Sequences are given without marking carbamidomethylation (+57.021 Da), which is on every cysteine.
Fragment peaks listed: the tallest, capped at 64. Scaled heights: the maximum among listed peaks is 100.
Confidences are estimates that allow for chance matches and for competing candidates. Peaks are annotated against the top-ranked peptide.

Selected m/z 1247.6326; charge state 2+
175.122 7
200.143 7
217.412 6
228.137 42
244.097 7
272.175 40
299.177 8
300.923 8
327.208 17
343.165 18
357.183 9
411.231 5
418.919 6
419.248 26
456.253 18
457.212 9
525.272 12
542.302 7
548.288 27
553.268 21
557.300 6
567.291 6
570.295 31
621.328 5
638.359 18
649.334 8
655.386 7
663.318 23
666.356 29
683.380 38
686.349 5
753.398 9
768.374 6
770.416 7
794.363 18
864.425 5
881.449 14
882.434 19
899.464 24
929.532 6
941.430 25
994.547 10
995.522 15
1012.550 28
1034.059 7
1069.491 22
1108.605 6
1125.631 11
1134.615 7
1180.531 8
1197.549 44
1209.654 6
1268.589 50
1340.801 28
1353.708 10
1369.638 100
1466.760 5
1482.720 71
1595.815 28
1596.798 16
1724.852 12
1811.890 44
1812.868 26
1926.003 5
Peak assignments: 175.122 (y(1)) | 200.143 (a(2)) | 228.137 (b(2)) | 244.097 (internal EN) | 272.175 (y(2)) | 327.208 (b(3)) | 343.165 (internal NVE) | 357.183 (internal ENI) | 419.248 (y(3)) | 456.253 (b(4)) | 457.212 (internal NVEN) | 542.302 (a(5)) | 548.288 (y(4)) | 553.268 (b(5)-17) | 570.295 (b(5)) | 655.386 (a(6)) | 663.318 (y(5)) | 666.356 (b(6)-17) | 683.380 (b(6)) | 753.398 (b(7)-17) | 770.416 (b(7)) | 794.363 (y(6)) | 881.449 (b(8)-18) | 882.434 (b(8)-17) | 899.464 (b(8)) | 941.430 (y(7)) | 995.522 (b(9)-17) | 1012.550 (b(9)) | 1069.491 (y(8)) | 1108.605 (b(10)-17) | 1125.631 (b(10)) | 1180.531 (y(9)-17) | 1197.549 (y(9)) | 1209.654 (b(11)-17) | 1268.589 (y(10)) | 1369.638 (y(11)) | 1482.720 (y(12)) | 1595.815 (y(13)) | 1724.852 (y(14)) | 1811.890 (y(15))
Putative peptide: LNVENISEIITAQQFMDEFPR
Posterior probability: 0.99
Modifications: none | Calculated monoisotopic mass: 2493.2210 Da | Mass error: +11.9 ppm | Intensity explained: 81% | Taxon: Carnobacterium maltaromaticum

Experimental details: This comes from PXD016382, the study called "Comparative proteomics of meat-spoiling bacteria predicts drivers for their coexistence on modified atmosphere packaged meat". The sample: material: bacterial cells; medium: meat simulation medium; time: exponential growth phase. Digestion was done with trypsin. Fragmentation: HCD; instrument: Q Exactive HF-X.